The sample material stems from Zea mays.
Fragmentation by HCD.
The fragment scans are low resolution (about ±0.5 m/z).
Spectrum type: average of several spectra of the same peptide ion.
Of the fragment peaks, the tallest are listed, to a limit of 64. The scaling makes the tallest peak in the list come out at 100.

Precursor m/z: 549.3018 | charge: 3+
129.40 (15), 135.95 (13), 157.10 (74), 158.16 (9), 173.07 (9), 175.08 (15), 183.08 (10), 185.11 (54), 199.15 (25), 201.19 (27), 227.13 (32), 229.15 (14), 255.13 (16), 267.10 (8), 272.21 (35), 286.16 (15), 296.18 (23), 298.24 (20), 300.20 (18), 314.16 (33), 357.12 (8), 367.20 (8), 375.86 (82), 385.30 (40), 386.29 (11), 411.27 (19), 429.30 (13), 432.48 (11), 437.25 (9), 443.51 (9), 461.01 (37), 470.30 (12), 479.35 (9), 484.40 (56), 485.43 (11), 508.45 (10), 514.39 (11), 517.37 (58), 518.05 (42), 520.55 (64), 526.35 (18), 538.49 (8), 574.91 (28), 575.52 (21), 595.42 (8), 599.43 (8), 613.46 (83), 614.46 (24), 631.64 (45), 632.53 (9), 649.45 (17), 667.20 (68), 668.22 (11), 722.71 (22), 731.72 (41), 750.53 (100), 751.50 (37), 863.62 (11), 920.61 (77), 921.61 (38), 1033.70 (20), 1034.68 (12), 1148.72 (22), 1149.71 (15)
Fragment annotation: 175.08 [y1+ +R], 272.21 [y2+ +P], 385.30 [y3+ +L], 484.40 [y4+ +V], 613.46 [y5+ +E], 750.53 [y6+ +H], 375.86 [y6++], 863.62 [y7+ +I], 432.48 [y7++], 920.61 [y8+ +G], 461.01 [y8++], 1033.70 [y9+ +I], 1148.72 [y10+ +D], 574.91 [y10++], 667.20 [y12++ +AL], 731.72 [y13++ +E], 520.55 [y14+++ +P], 185.11 [b2+ +SP], 314.16 [b3+ +E], 296.18 [b3-H2O+], 367.20 [b4-H2O+], 286.16 [a3+], 470.30 [a5+], 157.10 [a2+ or y1-H2O+], 508.45 [b10-H2O++ or y9-H2O++], 517.37 [y9++ or b10++], 595.42 [y5-H2O+ or b6-H2O+], 631.64 [y11++ or b12++], 386.29 [y3+ iso1], 485.43 [y4+ iso1], 614.46 [y5+ iso1], 751.50 [y6+ iso1], 921.61 [y8+ iso1], 1034.68 [y9+ iso1], 1149.71 [y10+ iso1]
Assignment: SPEALDIGIHEVLPR - confident
Elemental formula: C73H120N20O23 | Calculated mass: 1644.8835 Da | Explained intensity: 74% | Bond coverage: 13 of 14 | Stretches of unproven order: A4-L5